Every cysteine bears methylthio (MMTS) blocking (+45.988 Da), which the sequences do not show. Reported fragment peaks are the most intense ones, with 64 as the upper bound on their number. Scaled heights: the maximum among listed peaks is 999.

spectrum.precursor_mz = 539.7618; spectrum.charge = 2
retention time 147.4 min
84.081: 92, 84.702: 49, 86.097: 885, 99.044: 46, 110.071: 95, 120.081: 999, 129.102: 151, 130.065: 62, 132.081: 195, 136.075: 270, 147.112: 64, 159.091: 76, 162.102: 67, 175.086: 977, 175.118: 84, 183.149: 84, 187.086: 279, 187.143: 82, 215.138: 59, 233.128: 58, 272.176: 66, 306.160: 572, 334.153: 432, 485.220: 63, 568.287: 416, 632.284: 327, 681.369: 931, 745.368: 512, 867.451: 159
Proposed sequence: FWIFM(ox)YR [secure, 99%]
Mods: oxidation on M5
Molecular formula: C55H71N11O10S
Calculated monoisotopic mass: 1077.5106 Da
Bonds covered: 4 of 6
Order not shown by the fragments: F1-W2, M5-Y6
Fragment ions: 86.097 is imm L/I, 120.081 is imm F, 136.075 is imm Y, 159.091 is imm W, 175.118 is y1, 306.160 is a2, 334.153 is b2, 485.220 is y3, 568.287 is y4-CH4SO, 632.284 is y4, 681.369 is y5-CH4SO, 745.368 is y5, 867.451 is y6-CH4SO

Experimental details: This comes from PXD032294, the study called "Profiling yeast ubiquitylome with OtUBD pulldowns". Sample: Saccharomyces cerevisiae. Sample details: material: whole cell lysate, affinity pulldown eluate; medium: YPD; time: mid-exponential phase. Protease for the digest: trypsin. These spectra were measured on Q Exactive.